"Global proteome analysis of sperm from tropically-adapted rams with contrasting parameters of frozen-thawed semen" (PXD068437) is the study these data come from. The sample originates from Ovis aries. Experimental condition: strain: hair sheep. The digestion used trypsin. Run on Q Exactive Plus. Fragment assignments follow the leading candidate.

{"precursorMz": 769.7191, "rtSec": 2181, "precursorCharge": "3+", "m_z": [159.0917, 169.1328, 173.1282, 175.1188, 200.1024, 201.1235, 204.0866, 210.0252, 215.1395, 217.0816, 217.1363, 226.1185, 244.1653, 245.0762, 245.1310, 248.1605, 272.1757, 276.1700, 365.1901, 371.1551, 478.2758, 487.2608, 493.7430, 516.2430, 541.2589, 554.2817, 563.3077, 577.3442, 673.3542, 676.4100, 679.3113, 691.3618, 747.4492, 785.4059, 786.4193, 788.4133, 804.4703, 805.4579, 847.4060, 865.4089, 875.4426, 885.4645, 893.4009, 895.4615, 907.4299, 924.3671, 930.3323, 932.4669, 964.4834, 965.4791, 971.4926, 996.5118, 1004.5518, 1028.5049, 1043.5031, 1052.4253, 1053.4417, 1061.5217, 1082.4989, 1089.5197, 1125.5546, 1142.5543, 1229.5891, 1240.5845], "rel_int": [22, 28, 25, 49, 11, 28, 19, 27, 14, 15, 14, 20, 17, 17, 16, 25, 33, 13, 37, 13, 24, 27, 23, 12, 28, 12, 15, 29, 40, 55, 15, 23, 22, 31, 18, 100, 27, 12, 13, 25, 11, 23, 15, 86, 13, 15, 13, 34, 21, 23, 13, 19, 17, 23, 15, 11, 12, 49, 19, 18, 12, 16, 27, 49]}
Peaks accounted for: 248.16: y2; 563.31: y5; 691.36: y7; 788.41: y8; 875.44: y9; 932.47: y10; 1061.52: y11; 365.19: b3; 478.28: b4; 577.34: b5; 676.41: b6; 747.45: b7; 804.47: b8; 673.35: y7-H2O; 1043.50: y11-H2O; 907.43: b19-H2O^2; 964.48: b20-NH3^2; 226.12: internal AGP; 371.16: internal GPTD; 541.26: internal PGASLD
Matches:
1. LNHIVVAGPTDEEGSPGASLDTK, probability 0.99
Mods: none; Formula: C98H159N27O37; Monoisotopic mass: 2306.1390 Da; Precursor error: -1.5 ppm; Bonds covered: 13 of 22; Order not shown by the fragments: L1-H3, P9-E12, G17-A18, S19-D21, T22-K23